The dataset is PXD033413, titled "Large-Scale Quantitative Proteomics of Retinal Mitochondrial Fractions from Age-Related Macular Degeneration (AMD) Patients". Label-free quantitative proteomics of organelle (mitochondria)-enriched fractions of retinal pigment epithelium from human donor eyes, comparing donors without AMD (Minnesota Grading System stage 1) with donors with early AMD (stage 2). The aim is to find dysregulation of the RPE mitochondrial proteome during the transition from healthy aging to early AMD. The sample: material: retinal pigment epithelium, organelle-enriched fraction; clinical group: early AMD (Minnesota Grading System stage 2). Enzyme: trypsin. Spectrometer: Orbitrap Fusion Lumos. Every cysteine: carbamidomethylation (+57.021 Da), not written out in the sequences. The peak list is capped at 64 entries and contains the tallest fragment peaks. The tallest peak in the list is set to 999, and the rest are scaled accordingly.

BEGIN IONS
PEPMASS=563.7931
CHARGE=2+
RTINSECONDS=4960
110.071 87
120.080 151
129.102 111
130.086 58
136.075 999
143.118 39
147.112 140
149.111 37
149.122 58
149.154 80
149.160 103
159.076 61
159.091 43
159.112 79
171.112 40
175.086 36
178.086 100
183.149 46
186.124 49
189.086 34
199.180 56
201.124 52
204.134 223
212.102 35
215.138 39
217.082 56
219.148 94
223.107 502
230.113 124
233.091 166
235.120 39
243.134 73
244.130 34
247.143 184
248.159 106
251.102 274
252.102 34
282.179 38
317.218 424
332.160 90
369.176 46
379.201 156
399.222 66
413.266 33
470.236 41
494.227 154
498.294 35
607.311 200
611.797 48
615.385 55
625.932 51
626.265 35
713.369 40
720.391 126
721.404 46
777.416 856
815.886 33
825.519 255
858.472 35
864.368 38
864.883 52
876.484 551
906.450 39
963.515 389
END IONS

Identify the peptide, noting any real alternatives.
YSVGLLDMTK
Estimated confidence: confident
Next best: none

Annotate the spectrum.
y1 +K	147.112
y2 +T	248.159
y3 +M	379.201
y4 +D	494.227
y5 +L	607.311
y6 +L	720.391
y7 +G	777.416
y8 +V	876.484
y9 +S	963.515
b2 +YS	251.102
y1-H2O	129.102
y1-NH3	130.086
y8-H2O	858.472
b2-H2O	233.091
b3-H2O	332.160
a2	223.107
int(GL-CO)	143.118
int(GL)	171.112
int(SVG)	244.130
int(GLLD)	399.222
imm. Y	136.075

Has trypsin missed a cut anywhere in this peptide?
There are none.

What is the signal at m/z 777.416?
Peak m/z 777.416 -> y7: the last 7 residues (GLLDMTK), charge 1+.

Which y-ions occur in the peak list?
y1, y2, y3, y4, y5, y6, y7, y8 and y9.